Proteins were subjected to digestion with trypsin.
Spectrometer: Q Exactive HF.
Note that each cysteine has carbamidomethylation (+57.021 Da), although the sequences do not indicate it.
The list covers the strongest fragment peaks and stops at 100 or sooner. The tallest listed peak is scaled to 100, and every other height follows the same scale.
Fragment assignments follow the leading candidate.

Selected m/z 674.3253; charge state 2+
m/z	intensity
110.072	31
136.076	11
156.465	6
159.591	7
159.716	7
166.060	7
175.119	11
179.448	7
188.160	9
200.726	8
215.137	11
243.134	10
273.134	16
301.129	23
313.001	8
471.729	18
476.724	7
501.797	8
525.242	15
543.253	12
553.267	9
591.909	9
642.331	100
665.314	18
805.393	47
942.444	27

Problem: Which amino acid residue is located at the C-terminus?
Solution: R (arginine).

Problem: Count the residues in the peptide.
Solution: 10 residues.

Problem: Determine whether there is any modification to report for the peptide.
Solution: No modifications to list.

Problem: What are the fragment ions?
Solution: 175.12: y(1) +R; 642.33: y(5); 805.39: y(6) +Y; 942.44: y(7) +H; 471.73: y(7)++; 553.27: y(8)++ +Y; 243.13: b(2) +EI; 543.25: b(4) +YH; 525.24: b(4)-H2O; 215.14: a(2); 665.31: precursor-H2O++; 273.13: int(YH-CO); 301.13: int(YH); 110.07: Imm-H; 136.08: Imm-Y

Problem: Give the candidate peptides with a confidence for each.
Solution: EIYHYPNQQR
Match confidence: very strong
Close rivals: none

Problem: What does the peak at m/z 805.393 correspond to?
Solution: m/z 805.393: y(6), the last 6 residues (YPNQQR), charge 1+.

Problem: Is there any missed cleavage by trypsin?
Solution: None present.

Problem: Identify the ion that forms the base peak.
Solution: Identity of m/z 642.331: y(5) - the last 5 residues (PNQQR), charge 1+.

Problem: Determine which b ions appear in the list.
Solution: b2 and b4.